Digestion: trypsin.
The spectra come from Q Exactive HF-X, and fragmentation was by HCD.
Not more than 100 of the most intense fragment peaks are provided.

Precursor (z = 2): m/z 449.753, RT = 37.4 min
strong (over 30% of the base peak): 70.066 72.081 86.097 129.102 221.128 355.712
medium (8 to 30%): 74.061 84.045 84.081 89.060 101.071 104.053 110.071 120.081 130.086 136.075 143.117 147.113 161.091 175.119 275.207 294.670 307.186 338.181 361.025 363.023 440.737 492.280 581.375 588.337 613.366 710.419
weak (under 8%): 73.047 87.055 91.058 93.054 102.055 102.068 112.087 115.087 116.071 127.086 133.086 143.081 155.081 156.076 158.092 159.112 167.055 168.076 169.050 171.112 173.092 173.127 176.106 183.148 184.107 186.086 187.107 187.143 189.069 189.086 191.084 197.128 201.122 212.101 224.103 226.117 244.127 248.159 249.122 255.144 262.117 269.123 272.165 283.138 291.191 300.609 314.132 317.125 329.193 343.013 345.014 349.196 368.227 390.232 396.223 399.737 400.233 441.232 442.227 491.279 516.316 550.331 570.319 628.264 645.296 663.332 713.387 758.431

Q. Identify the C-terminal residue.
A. That is arginine (R).

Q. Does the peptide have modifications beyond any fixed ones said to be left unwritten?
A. No modifications to list.

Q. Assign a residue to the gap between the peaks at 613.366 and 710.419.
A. The spacing of 97.053 matches proline (P), whose residue mass is 97.053.

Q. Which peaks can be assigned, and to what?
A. 175.119 y1+, 516.316 y4+, 613.366 y5+, 307.186 y5++, 710.419 y6+, 355.712 y6++, 189.086 b2+, 158.092 y1-NH3+, 74.061 a1+, 161.091 a2+, 70.066 imm. P, 86.097 imm. L/I, 112.087 imm. R-NH3

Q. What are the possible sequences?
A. TSPPLLDR
Certainty: 90%